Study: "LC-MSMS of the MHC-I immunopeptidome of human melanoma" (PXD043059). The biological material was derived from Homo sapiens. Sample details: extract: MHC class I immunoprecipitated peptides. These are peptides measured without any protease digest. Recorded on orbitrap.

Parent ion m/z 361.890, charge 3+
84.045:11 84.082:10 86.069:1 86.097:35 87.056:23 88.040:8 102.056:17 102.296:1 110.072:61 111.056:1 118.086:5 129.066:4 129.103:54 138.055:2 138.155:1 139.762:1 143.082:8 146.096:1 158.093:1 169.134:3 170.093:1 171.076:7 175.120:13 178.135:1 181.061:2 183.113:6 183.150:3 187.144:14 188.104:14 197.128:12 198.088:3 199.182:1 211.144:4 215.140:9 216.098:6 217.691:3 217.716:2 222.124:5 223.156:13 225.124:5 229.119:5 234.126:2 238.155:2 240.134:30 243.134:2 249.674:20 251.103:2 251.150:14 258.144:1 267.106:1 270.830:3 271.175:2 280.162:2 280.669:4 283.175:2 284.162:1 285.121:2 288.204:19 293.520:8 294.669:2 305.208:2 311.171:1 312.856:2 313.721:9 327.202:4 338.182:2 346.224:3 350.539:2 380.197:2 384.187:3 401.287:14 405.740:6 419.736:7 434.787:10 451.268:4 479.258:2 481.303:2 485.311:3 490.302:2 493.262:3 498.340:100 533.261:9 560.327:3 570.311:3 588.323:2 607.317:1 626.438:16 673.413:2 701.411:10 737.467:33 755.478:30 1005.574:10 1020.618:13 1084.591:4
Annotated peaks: 175.120 y1 +R, 288.204 y2 +L, 401.287 y3 +I, 498.340 y4 +P, 249.674 y4(2+), 626.438 y5 +K, 313.721 y5(2+), 755.478 y6 +E, 434.787 y7(2+) +I, 485.311 y8(2+) +T, 216.098 b2 +NT, 158.093 y1-NH3, 271.175 y2-NH3, 305.208 y5-NH3(2+), 737.467 y6-H2O, 198.088 b2-H2O, 311.171 b3-H2O, 87.056 a1, 188.104 a2, 183.150 int PI-CO, 187.144 int TI-CO, 197.128 int TI-H2O, 211.144 int PI, 215.140 int TI, 225.124 int IE-H2O, 240.134 int EK-H2O, 243.134 int IE, 258.144 int EK, 84.045 immonium E-H2O, 84.082 immonium K-NH3, 86.097 immonium L/I, 102.056 immonium E
Putative peptide: NTIEKPILR
Confidence: near certain, 99%
Next best: none
Modified residues: none
Calculated mass: 1082.6448 Da
Explained intensity: 58%
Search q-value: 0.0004
Protein's organism: Homo sapiens
Precursor neutral mass: 1082.648 Da
Stretches of unproven order: none
Looks chimeric with: HILSHLHEV/3 at m/z 362.20, with 118.086 y1, 251.150 b2, 384.187 y3, 451.268 b4, 588.323 b5, 701.411 b6